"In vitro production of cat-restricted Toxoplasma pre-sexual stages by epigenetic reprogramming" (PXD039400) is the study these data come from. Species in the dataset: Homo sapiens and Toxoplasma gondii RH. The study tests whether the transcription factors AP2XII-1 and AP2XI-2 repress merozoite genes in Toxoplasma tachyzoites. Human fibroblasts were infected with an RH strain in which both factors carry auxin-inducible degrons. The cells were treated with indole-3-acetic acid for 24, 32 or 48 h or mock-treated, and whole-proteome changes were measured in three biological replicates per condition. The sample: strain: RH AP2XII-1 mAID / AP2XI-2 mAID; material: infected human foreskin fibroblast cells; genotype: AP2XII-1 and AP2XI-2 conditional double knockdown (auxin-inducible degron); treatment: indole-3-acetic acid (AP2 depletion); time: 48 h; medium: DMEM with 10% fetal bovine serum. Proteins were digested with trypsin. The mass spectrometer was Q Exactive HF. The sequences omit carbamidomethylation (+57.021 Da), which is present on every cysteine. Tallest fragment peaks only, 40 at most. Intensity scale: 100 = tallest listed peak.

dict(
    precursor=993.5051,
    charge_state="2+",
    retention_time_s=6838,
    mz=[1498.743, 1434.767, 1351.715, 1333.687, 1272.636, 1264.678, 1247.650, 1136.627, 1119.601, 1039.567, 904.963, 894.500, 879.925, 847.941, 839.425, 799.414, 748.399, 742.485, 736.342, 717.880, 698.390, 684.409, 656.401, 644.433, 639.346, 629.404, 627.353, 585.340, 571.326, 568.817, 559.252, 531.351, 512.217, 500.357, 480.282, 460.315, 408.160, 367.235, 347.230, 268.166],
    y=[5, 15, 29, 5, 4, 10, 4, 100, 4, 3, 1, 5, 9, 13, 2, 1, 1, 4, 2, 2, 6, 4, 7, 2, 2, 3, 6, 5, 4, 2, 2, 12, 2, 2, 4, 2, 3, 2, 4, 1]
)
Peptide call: INPYM[+15.9949]SQPCHIEVILR
Confidence: almost certain, 99%
Modifications: oxidation on M5 | Monoisotopic mass: 1984.9863 Da | Mass error: +4.7 ppm | Protein match: 60S ribosomal protein L17, putative (BN1205_105210, B9Q363) | Position in protein: 142-157 | Species: Toxoplasma gondii | Precursor neutral mass: 1984.996 Da
What each peak is: 408.160 (PYM[+15.9949] internal), 500.357 (y4), 568.817 (y9 2+), 629.404 (y5), 736.342 (PCHIEV internal), 742.485 (y6), 847.941 (y14-CH4SO 2+), 879.925 (y14 2+), 1039.567 (y8), 1119.601 (y9-NH3), 1136.627 (y9), 1247.650 (y10-NH3), 1264.678 (y10), 1333.687 (y11-H2O), 1351.715 (y11), 1498.743 (y12)